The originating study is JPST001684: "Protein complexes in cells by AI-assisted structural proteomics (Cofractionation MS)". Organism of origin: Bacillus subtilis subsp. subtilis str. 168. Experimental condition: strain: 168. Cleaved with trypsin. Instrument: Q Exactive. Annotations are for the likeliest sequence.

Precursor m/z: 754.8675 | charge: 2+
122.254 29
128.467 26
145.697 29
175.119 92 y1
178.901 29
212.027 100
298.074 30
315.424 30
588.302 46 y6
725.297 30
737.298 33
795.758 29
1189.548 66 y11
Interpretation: YRDQMNIPSSAAR
Assignment confidence: 90%
Modifications: none | Formula: C62H101N21O21S | Calculated mass: 1507.7202 Da | Precursor mass error: +0.2 ppm | Share of listed intensity explained: 36% | Bonds covered: 3 of 12 | From protein: RNA polymerase sigma-54 factor (sigL, P24219) | Position in protein: 420-432 | Protein's organism: Bacillus subtilis | Precursor neutral mass: 1507.720 Da